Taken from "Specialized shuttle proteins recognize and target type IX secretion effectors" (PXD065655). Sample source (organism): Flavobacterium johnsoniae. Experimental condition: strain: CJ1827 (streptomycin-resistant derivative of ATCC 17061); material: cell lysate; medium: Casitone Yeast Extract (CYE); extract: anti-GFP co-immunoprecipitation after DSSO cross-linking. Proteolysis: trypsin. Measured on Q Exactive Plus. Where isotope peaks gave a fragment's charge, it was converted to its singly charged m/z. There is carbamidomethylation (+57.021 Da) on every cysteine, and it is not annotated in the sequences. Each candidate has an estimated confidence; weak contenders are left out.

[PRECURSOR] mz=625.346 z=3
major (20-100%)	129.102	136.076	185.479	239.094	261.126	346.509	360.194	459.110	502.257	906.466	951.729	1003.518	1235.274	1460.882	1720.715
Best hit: M(+15.99)LVWVILPPNFDASKK - 0.90
Formula: C89H140N20O22S
Theoretical neutral mass: 1873.0172 Da
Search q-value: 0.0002
Measured neutral mass: 1873.016 Da
Residues whose order the peaks leave open: M1-L2, W4-L7, P9-K16
Explained peaks: 129.102 y1-H2O+ | 261.126 b2+ | 360.194 b3+ | 502.257 y9++ | 906.466 y8+ | 1003.518 y9+